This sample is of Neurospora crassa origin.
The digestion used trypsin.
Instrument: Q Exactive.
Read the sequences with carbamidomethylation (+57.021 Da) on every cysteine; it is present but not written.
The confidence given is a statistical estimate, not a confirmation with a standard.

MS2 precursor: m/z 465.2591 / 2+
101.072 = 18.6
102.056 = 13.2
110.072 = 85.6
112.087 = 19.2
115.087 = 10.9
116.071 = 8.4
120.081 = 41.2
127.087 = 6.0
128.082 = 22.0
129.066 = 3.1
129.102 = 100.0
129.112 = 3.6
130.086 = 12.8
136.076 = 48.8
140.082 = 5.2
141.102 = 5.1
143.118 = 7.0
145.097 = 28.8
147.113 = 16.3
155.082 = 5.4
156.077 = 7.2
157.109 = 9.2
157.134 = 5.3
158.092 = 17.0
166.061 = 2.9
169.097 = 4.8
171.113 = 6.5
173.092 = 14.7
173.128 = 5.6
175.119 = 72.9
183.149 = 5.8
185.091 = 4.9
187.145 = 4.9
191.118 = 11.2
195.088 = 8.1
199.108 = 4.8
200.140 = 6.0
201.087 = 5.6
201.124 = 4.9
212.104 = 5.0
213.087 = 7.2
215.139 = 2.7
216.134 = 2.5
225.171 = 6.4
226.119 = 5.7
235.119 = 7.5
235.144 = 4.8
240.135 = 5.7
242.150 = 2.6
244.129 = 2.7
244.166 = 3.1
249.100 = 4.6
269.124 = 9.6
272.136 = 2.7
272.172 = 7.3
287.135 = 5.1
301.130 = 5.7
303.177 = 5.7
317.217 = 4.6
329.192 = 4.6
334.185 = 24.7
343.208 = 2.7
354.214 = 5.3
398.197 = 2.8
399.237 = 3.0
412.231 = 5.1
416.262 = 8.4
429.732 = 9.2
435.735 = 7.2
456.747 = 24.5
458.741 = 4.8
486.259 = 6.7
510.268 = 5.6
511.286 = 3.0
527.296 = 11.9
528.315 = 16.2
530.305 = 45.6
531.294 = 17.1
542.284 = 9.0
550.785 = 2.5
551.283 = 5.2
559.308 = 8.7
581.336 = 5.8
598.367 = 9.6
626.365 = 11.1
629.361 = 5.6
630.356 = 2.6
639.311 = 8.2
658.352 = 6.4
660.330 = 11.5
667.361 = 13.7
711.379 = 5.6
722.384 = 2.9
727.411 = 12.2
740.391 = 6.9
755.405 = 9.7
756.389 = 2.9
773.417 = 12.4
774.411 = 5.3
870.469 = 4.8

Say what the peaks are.
y1 +R = 175.119 | y5 = 531.294 | y6 +E = 660.330 | y7 +L = 773.417 | b3 +RLE = 399.237 | b5 +AG = 527.296 | b6 +V = 626.365 | b7 +E = 755.405 | y1-H2O = 157.109 | y1-NH3 = 158.092 | y2-NH3 = 287.135 | y7-NH3 = 756.389 | b5-NH3 = 510.268 | a1 = 129.112 | a6 = 598.367 | a7 = 727.411 | precursor-NH3(2+) = 456.747 | Imm-E = 102.056 | Imm-R-NH3 = 112.087

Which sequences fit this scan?
RLEAGVER (confidence 99%)

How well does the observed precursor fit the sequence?
Compared with the calculated m/z (465.2618), the error amounts to -5.8 ppm.